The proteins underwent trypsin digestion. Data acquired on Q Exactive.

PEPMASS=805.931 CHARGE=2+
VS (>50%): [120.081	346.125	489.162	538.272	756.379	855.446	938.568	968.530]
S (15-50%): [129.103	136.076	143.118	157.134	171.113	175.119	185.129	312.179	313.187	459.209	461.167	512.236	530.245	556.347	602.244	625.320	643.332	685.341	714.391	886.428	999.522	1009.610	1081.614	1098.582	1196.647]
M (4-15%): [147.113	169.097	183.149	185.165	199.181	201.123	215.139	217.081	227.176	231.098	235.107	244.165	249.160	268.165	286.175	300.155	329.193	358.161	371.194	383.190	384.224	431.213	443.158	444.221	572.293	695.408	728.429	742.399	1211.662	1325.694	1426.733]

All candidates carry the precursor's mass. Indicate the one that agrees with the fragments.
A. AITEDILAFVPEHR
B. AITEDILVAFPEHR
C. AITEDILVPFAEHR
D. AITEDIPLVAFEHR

Answer: B (AITEDILVAFPEHR). Series b and y, matched ions: 13 for A, 15 for B, 13 for C and 11 for D.

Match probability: 0.99
Fragment matches:
- F immonium, 120.081
- internal VA-CO, 143.118
- a(2), 157.134
- internal VA, 171.113
- y(1), 175.119
- b(2), 185.129
- internal IL-CO, 199.181
- internal IT, 215.139
- internal IL, 227.176
- internal TE, 231.098
- b(3)-H2O, 268.165
- b(3), 286.175
- y(2), 312.179
- internal TED, 346.125
- internal EDI, 358.161
- internal ITED, 459.209
- b(5)-H2O, 512.236
- b(5), 530.245
- y(4), 538.272
- b(6)-H2O, 625.320
- b(6), 643.332
- y(5), 685.341
- y(6), 756.379
- y(7), 855.446
- y(8), 968.530
- y(9), 1081.614
- y(10), 1196.647
- y(11), 1325.694
- y(12), 1426.733